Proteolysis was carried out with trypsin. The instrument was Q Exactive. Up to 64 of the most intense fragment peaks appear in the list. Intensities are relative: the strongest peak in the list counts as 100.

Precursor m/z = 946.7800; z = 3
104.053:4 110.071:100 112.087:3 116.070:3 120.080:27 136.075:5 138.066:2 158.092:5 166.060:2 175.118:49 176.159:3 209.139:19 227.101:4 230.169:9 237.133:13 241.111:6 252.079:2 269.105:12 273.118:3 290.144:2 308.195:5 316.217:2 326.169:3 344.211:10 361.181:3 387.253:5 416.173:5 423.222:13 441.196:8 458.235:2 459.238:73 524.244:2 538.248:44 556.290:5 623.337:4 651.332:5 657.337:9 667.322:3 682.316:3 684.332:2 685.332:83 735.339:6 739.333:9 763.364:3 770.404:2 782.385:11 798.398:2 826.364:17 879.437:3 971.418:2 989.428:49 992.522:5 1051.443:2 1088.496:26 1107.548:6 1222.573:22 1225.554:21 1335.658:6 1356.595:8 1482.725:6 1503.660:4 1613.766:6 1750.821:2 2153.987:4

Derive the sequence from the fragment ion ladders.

The precursor, m/z 946.7800 with charge state 3+, has neutral mass 2837.318 Da.

y fragments, read from the C-terminus, starting with one water and one proton (19.018):
y1 175.118: +156.100 = R
y2 290.144: +115.026 = D
y3 361.181: +71.037 = A
y4 524.244: +163.063 = Y
y6 682.316: +158.072 = a gap that could be A + S, or G + T
y7 739.333: +57.017 = G
y8 826.364: +87.031 = S
y9 989.428: +163.064 = Y
y10 1088.496: +99.068 = V
y11 1225.554: +137.058 = H
y12 1356.595: +131.041 = M
y13 1503.660: +147.065 = F
y? 2153.987: +650.327 = a gap of unknown composition
From the final y ion to the full peptide (MH+): 684.34 = a gap of unknown composition

With a proton (1.007) as the starting point, the b ladder from the N-terminus reads:
b1 344.211: +343.204 = N with the terminal +229.16
b2 459.238: +115.027 = D
b3 556.290: +97.052 = P
b4 685.332: +129.042 = E
b5 782.385: +97.053 = P
b6 879.437: +97.052 = P
b7 992.522: +113.085 = L/I
b8 1107.548: +115.026 = D
b9 1222.573: +115.025 = D
b10 1335.658: +113.085 = L/I
b11 1482.725: +147.067 = F
b12 1613.766: +131.041 = M
b13 1750.821: +137.055 = H

What the steps support is (+229.16)-NDPEPPLDDLFMHVYSG<158.072>YADR; they leave the rest open. Each L may be isoleucine.

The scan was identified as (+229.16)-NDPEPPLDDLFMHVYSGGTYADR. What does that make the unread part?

GT weighs 158.069, for the gap of 158.072.
The whole peptide comes to 2837.317 Da, against 2837.318 measured.

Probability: 99%
Peak labels:
104.053	imm(M)
110.071	imm(H)
112.087	imm(R-NH3)
120.080	imm(F)
136.075	imm(Y)
158.092	y1-NH3+
175.118	y1+
209.139	int(HV-CO)
227.101	int(PE)
230.169	cleaved tag
237.133	int(HV)
241.111	int(MH-CO)
269.105	int(MH)
273.118	y2-NH3+
290.144	y2+
308.195	int(PPL)
316.217	a1+
326.169	int(PLD)
344.211	b1+
361.181	y3+
416.173	int(FMH)
423.222	int(PPLD)
441.196	int(PLDD)
459.238	b2+
524.244	y4+
538.248	int(PPLDD)
556.290	b3+
651.332	int(PPLDDL)
657.337	a4+
667.322	b4-H2O+
682.316	y6+
685.332	b4+
739.333	y7+
782.385	b5+
826.364	y8+
879.437	b6+
971.418	y9-H2O+
989.428	y9+
992.522	b7+
1088.496	y10+
1107.548	b8+
1222.573	b9+
1225.554	y11+
1335.658	b10+
1356.595	y12+
1482.725	b11+
1503.660	y13+
1613.766	b12+
1750.821	b13+
2153.987	y19+